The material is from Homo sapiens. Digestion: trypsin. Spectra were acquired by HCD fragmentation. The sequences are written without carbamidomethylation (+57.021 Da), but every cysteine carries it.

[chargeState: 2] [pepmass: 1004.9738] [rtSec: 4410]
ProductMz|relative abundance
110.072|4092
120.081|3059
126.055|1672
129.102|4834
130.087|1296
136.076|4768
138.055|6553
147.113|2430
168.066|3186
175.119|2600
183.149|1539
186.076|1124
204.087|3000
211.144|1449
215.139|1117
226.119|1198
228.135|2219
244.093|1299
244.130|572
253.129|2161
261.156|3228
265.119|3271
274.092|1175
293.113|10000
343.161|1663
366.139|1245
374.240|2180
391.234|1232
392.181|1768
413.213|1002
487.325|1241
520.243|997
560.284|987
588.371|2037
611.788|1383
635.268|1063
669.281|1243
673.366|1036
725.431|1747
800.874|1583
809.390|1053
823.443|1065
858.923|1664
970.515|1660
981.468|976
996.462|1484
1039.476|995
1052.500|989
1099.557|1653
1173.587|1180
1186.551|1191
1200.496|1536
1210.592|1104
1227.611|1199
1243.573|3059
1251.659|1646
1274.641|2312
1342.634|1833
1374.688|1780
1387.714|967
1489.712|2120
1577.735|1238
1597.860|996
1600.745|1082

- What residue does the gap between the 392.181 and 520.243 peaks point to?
  They sit 128.062 apart, and that matches glutamine (Q) (residue mass 128.059).

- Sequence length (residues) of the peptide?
  16 amino acid residues.

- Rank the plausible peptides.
  YEVQDFQENMHTLLNK [0.99]

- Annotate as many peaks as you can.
  H immonium (110.072), F immonium (120.081), y1-18 (129.102), y1-17 (130.087), Y immonium (136.076), y1 (147.113), internal-TL (215.139), internal-VQ (228.135), internal-QD (244.093), y2-17 (244.130), y2 (261.156), a2 (265.119), b2 (293.113), internal-VQD (343.161), y3 (374.240), b3 (392.181), y4 (487.325), b4 (520.243), y5 (588.371), b5 (635.268), y6 (725.431), y13-17(2+) (800.874), y13(2+) (809.390), y14(2+) (858.923), y8 (970.515), precursor-17(2+) (996.462), y9 (1099.557), y10-17 (1210.592), y10 (1227.611), y11 (1374.688), y12 (1489.712), y13-17 (1600.745)

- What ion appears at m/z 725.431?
  Identity of m/z 725.431: y6 - the last 6 residues (HTLLNK), charge 1+.

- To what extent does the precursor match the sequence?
  Against the calculated m/z of 1004.9753, the error is -1.5 ppm.

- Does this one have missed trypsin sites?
  The peptide contains none.